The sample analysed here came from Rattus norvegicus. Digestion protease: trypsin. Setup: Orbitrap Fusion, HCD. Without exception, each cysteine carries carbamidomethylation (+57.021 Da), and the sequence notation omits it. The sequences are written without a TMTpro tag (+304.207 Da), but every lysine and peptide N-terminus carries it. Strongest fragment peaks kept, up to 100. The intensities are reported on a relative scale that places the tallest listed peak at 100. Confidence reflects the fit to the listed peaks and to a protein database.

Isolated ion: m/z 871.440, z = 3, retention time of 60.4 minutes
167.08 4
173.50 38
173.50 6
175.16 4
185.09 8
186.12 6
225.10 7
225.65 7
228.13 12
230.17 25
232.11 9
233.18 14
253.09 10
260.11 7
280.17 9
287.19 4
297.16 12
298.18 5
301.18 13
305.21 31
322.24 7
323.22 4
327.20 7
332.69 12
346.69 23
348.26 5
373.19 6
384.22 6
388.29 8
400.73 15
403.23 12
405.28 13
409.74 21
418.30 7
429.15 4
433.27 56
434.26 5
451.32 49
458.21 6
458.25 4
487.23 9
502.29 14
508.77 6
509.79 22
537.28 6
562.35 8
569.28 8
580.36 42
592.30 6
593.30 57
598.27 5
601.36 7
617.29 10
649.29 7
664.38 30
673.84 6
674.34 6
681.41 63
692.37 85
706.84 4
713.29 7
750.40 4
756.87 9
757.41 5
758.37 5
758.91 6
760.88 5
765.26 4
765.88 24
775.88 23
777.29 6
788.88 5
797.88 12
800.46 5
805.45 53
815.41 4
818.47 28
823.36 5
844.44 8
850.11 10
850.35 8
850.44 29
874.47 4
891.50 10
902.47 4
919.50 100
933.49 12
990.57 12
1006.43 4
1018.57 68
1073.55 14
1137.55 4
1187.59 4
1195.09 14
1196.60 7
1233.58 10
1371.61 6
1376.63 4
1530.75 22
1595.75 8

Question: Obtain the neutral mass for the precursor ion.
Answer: 2611.298 Da, where the mass equals 3 times (m/z − 1.00728).

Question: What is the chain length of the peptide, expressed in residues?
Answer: 17 residues in total.

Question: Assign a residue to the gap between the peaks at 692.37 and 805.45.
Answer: Observed difference: 113.08. Matching residue: leucine or isoleucine (L/I). Residue mass: 113.08.

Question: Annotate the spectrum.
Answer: y1 +K at 451.32 | y2 +E at 580.36 | y3 +T at 681.41 | y4 +H at 818.47 | y4 2+ at 409.74 | y5 +D at 933.49 | y7 +GM(ox) at 1137.55 | y7 2+ at 569.28 | y8 2+ +C at 649.29 | y11 2+ +PSL at 797.88 | b1 +Q at 433.27 | b2 +C at 593.30 | b3 +V at 692.37 | b4 +I at 805.45 | b5 +N at 919.50 | b6 +V at 1018.57 | y2-H2O at 562.35 | y3-NH3 2+ at 332.69 | y4-H2O at 800.46 | y4-H2O 2+ at 400.73 | y5-H2O 2+ at 458.25 | y7-CH4SO at 1073.55 | y7-CH4SO 2+ at 537.28 | y8-CH4SO at 1233.58 | y8-CH4SO 2+ at 617.29 | y11-CH4SO at 1530.75 | y11-CH4SO 2+ at 765.88 | y11-H2O 2+ at 788.88 | b5-NH3 at 902.47 | a1 at 405.28 | a3 at 664.38 | a5 at 891.50 | a6 at 990.57 | p-CH4SO 3+ at 850.11 | internal PS-H2O at 167.08 | internal PS at 185.09 | internal DH-CO at 225.10 | internal IN at 228.13 | internal CV-CO at 232.11 | internal DH at 253.09 | internal CV at 260.11 | internal PSL-H2O at 280.17 | internal PSL at 298.18 | internal VIN at 327.20 | internal CVI at 373.19 | internal PSLC at 458.21 | internal CVIN at 487.23 | cleaved tag at 305.21 | p-CH4SO 3+ iso1 at 850.44

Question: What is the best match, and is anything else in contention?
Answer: QCVINVPSLCGM(ox)DHTEK
Chance of being right: 0.99

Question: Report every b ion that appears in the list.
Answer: b1, b2, b3, b4, b5 and b6.